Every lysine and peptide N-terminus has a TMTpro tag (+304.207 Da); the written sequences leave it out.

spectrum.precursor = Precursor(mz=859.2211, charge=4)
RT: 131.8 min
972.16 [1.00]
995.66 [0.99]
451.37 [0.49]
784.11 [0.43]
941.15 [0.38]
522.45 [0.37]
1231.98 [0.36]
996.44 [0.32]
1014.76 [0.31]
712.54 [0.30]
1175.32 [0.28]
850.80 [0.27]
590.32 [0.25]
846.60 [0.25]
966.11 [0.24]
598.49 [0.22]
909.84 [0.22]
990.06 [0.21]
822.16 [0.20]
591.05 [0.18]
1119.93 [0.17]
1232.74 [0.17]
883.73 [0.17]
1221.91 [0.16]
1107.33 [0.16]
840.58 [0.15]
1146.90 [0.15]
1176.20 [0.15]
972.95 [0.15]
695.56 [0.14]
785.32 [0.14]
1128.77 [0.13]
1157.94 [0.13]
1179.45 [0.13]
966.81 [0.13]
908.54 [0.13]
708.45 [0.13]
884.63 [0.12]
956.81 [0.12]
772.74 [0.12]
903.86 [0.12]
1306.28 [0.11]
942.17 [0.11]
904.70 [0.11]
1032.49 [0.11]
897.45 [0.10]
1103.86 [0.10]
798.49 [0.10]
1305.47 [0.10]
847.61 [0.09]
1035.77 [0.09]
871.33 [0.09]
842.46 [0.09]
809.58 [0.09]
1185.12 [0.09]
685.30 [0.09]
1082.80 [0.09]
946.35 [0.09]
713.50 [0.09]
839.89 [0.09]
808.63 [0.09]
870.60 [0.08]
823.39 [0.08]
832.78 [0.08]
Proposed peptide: TFIGPGGNMPGYLRPETAQGIFLNFK
Match probability: 0.90
Other possibilities: -
Modified residues: only the fixed ones; Elemental formula: C147[13C]14H247N35[15N]4O41S; Calculated monoisotopic mass: 3432.8513 Da; Backbone bonds with an ion: 9 of 25; From protein: Glycine--tRNA ligase (GARS1, P41250); Measured neutral mass: 3432.855 Da; Stretches of unproven order: T1-R14, P15-A18
Fragment ions:
972.16 [1.00] <n/a>
995.66 [0.99] <n/a>
451.37 [0.49] <y1>
784.11 [0.43] <n/a>
941.15 [0.38] <n/a>
522.45 [0.37] <n/a>
1231.98 [0.36] <b21^2+>
996.44 [0.32] <n/a>
1014.76 [0.31] <n/a>
712.54 [0.30] <y3>
1175.32 [0.28] <b20^2+>
850.80 [0.27] <n/a>
590.32 [0.25] <n/a>
846.60 [0.25] <n/a>
966.11 [0.24] <n/a>
598.49 [0.22] <y2>
909.84 [0.22] <n/a>
990.06 [0.21] <n/a>
822.16 [0.20] <n/a>
591.05 [0.18] <n/a>
1119.93 [0.17] <n/a>
1232.74 [0.17] <n/a>
883.73 [0.17] <b14^2+>
1221.91 [0.16] <n/a>
1107.33 [0.16] <n/a>
840.58 [0.15] <n/a>
1146.90 [0.15] <b19^2+>
1176.20 [0.15] <n/a>
972.95 [0.15] <n/a>
695.56 [0.14] <n/a>
785.32 [0.14] <n/a>
1128.77 [0.13] <n/a>
1157.94 [0.13] <n/a>
1179.45 [0.13] <n/a>
966.81 [0.13] <n/a>
908.54 [0.13] <n/a>
708.45 [0.13] <n/a>
884.63 [0.12] <n/a>
956.81 [0.12] <n/a>
772.74 [0.12] <n/a>
903.86 [0.12] <n/a>
1306.28 [0.11] <n/a>
942.17 [0.11] <n/a>
904.70 [0.11] <n/a>
1032.49 [0.11] <n/a>
897.45 [0.10] <n/a>
1103.86 [0.10] <n/a>
798.49 [0.10] <n/a>
1305.47 [0.10] <b22^2+>
847.61 [0.09] <n/a>
1035.77 [0.09] <n/a>
871.33 [0.09] <n/a>
842.46 [0.09] <n/a>
809.58 [0.09] <n/a>
1185.12 [0.09] <n/a>
685.30 [0.09] <n/a>
1082.80 [0.09] <b18^2+>
946.35 [0.09] <n/a>
713.50 [0.09] <y3 13C>
839.89 [0.09] <n/a>
808.63 [0.09] <n/a>
870.60 [0.08] <n/a>
823.39 [0.08] <n/a>
832.78 [0.08] <n/a>

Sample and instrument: The analysed material came from Homo sapiens. The sample: strain: HEK293T; material: cultured cells; extract: AHA-labelled newly synthesized proteins, streptavidin enrichment. Cleaved with trypsin. The fragmentation method was CID, and the measurements were made on Orbitrap Fusion Lumos. Low-resolution MS/MS; allow 0.5 m/z on fragment masses.